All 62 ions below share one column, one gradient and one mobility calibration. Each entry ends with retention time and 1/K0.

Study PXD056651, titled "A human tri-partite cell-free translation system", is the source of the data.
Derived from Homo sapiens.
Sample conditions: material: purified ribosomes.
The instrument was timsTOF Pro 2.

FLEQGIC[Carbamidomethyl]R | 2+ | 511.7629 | 40.4 min | 0.828
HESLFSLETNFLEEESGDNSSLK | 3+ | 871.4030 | 93.4 min | 1.048
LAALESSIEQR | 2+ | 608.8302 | 47.3 min | 0.927
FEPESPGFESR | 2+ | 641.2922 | 44.9 min | 0.942
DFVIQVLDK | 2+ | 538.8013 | 83.5 min | 0.857
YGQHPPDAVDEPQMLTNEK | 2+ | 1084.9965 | 49.0 min | 1.176
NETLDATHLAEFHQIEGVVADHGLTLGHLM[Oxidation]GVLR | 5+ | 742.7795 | 97.1 min | 0.966
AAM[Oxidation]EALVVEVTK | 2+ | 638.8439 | 55.6 min | 0.971
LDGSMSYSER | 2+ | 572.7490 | 26.2 min | 0.873
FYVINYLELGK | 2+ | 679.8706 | 95.5 min | 0.972
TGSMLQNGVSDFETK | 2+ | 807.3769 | 59.4 min | 1.030
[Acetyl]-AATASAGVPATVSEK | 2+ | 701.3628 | 50.6 min | 1.058
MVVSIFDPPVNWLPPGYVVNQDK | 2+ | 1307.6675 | 104.9 min | 1.341
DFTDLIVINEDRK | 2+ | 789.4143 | 80.3 min | 1.058
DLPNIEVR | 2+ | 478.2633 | 58.1 min | 0.814
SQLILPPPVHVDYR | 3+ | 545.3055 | 74.4 min | 0.821
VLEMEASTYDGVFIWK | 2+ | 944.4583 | 99.1 min | 1.133
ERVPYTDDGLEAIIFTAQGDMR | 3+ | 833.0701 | 99.5 min | 0.994
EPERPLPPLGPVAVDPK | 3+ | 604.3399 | 68.5 min | 0.909
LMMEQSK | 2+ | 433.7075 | 19.6 min | 0.755
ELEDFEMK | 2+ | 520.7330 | 50.4 min | 0.854
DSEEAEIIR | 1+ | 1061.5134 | 36.9 min | 1.235
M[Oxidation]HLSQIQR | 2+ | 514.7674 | 13.1 min | 0.848
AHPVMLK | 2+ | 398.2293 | 15.8 min | 0.797
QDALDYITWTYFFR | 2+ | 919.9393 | 105.2 min | 1.110
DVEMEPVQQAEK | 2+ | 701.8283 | 39.9 min | 0.948
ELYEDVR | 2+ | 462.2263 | 31.0 min | 0.828
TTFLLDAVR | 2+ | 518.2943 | 74.1 min | 0.837
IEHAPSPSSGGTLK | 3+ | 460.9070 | 21.0 min | 0.809
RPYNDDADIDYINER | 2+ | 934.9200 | 45.1 min | 1.062
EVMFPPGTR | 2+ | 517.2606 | 49.6 min | 0.815
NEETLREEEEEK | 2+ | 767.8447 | 14.5 min | 0.998
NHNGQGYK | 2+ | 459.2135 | 0.2 min | 0.773
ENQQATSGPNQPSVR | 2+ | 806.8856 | 17.1 min | 1.005
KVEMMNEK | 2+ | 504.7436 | 12.7 min | 0.824
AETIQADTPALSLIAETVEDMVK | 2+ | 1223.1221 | 105.8 min | 1.325
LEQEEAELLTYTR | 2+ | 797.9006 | 67.2 min | 1.039
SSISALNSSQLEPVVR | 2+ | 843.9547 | 68.4 min | 1.062
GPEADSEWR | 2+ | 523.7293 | 23.9 min | 0.816
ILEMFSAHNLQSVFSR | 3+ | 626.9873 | 91.8 min | 0.827
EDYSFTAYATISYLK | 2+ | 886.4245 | 92.5 min | 1.107
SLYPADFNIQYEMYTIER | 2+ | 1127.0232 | 102.2 min | 1.222
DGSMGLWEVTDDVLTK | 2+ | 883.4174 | 102.7 min | 1.076
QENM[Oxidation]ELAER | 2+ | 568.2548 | 14.6 min | 0.869
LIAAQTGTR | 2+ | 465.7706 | 19.5 min | 0.775
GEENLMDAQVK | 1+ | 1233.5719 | 39.6 min | 1.542
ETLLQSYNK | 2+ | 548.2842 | 39.6 min | 0.868
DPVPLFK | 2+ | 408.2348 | 62.3 min | 0.745
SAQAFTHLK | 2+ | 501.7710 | 21.7 min | 0.858
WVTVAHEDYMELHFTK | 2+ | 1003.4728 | 69.7 min | 1.221
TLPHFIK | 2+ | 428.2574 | 40.6 min | 0.786
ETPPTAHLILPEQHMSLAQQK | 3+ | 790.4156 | 63.5 min | 0.978
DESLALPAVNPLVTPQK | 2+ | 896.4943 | 93.2 min | 1.071
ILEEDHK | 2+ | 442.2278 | 10.2 min | 0.787
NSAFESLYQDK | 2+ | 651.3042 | 52.4 min | 0.938
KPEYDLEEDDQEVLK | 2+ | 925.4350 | 49.9 min | 1.103
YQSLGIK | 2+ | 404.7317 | 30.9 min | 0.761
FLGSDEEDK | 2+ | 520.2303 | 24.6 min | 0.833
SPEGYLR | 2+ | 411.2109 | 25.0 min | 0.768
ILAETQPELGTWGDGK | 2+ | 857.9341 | 68.9 min | 1.067
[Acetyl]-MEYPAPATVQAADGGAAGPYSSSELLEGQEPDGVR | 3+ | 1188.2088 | 98.5 min | 1.148
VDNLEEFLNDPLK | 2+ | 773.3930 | 93.8 min | 1.024